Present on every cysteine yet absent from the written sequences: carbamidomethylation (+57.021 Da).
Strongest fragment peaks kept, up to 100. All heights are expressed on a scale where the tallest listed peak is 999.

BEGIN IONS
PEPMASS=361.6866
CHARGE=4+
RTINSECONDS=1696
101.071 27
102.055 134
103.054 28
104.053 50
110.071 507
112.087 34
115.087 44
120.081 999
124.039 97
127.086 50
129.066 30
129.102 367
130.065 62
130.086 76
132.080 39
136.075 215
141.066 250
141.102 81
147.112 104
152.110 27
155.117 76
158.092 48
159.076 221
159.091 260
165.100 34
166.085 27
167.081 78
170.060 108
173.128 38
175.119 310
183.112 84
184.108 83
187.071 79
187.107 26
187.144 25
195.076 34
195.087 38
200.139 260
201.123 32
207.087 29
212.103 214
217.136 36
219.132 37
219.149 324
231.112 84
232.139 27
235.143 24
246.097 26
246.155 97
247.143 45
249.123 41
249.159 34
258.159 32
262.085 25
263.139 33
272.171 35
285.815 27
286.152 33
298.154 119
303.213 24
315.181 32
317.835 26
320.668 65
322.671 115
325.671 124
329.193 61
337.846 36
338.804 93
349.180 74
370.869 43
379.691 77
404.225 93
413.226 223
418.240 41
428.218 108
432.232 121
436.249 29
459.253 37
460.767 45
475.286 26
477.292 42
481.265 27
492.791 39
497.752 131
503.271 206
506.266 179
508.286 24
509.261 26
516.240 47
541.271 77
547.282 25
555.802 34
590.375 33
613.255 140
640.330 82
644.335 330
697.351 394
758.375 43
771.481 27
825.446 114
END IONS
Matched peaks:
  120.081 F immonium
  110.071 H immonium
  697.351 y6
  219.149 int(FV-CO)
  175.119 y1
  159.091 W immonium
  413.226 y7^2
  159.076 a2
  503.271 y4
  506.266 y8^2
  102.055 E immonium
  497.752 b9-H2O^2
  432.232 y3
  825.446 y7
  246.155 y2
  640.330 y5
  187.071 b2
  349.180 y6^2
  320.668 y5^2
  158.092 y1-NH3
  247.143 int(FV)
  370.869 y9^3
  195.087 int(GH)
  337.846 y8^3
  112.087 R-NH3 immonium
  555.802 y9^2
  286.152 int(VW)
  315.181 int(WK)
  258.159 int(VW-CO)
  509.261 int(WKGH)
  547.282 y9-NH3^2
Peptide call: GEFVWKGHAWAR
How sure: firm
Modifications: none
Calculated mass: 1442.7208 Da
Bonds covered: 10 of 11

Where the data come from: Digestion of the proteins employed trypsin. Instrument | Q Exactive HF-X.